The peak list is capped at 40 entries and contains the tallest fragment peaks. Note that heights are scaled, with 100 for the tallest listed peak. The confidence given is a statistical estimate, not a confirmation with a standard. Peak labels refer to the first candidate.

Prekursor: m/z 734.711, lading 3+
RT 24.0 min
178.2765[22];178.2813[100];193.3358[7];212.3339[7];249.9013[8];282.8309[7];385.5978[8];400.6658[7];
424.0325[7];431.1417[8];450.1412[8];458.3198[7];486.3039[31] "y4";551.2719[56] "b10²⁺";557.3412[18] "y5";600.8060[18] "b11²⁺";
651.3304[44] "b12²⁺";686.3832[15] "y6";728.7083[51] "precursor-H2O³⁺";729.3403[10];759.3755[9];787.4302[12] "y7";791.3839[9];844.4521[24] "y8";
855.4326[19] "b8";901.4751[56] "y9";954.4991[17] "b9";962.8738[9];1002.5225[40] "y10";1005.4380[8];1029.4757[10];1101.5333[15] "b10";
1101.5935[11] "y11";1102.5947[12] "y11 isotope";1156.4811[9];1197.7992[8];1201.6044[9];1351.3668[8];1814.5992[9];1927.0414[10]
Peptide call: VIQRGDADVM[Oxidation]VTGGTEAPLTR
Assignment confidence: firm, 99%
Competing matches: -
Chemical formula: C91H156N28O33S
Monoisotopic mass: 2201.1110 Da
Intensity explained: 59%
Backbone bonds with an ion: 10 of 20
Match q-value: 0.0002
Protein's organism: Bacillus subtilis
Neutral mass: 2201.111 Da
Residues the ladder does not order: V1-D8, P18-R21

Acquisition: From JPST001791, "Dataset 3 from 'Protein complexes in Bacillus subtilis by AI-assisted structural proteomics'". The biological material was derived from Bacillus subtilis subsp. subtilis str. 168. The sample: strain: 168; material: cells, soluble proteome; treatment: in-cell crosslinking with DSSO; extract: crosslinked peptides enriched by cation exchange and size exclusion chromatography. Digestion protease: trypsin. The instrument was Orbitrap Fusion Lumos.